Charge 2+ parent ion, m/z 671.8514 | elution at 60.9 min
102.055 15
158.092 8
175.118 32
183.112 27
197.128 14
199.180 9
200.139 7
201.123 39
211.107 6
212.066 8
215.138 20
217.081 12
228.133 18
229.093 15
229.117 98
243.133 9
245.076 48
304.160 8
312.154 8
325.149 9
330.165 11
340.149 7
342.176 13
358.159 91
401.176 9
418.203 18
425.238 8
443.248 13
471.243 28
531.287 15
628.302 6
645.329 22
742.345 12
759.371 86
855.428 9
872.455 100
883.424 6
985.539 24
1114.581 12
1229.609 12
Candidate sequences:
  IDEIINNLNER [high, 99%]
Mods: none
Calculated mass: 1341.6888 Da
Precursor mass error: -0.4 ppm
Taxon: Brugia malayi
Precursor neutral mass: 1341.688 Da
Peak assignments:
102.055 15 Imm-E
158.092 8 y1-NH3
175.118 32 y1
183.112 27 ?
197.128 14 ?
199.180 9 ?
200.139 7 internal IN-CO
201.123 39 a2
211.107 6 b2-H2O
212.066 8 ?
215.138 20 internal EI-CO
217.081 12 internal DE-CO
228.133 18 internal IN
229.093 15 internal NN
229.117 98 b2
243.133 9 internal EI
245.076 48 internal DE
304.160 8 y2
312.154 8 ?
325.149 9 ?
330.165 11 a3
340.149 7 b3-H2O
342.176 13 internal INN
358.159 91 b3
401.176 9 y3-NH3
418.203 18 y3
425.238 8 ?
443.248 13 a4
471.243 28 b4
531.287 15 y4
628.302 6 y5-NH3
645.329 22 y5
742.345 12 y6-NH3
759.371 86 y6
855.428 9 y7-NH3
872.455 100 y7
883.424 6 ?
985.539 24 y8
1114.581 12 y9
1229.609 12 y10

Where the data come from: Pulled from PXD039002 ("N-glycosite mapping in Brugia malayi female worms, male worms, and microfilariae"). In terms of species, the sample is from Brugia malayi. Sample conditions: material: microfilariae; time: microfilariae; treatment: PNGase F deglycosylation in 18O water; extract: total tryptic peptides (no enrichment). The peptides come from proteins digested with trypsin. Fragmentation by HCD; spectra measured on Q Exactive.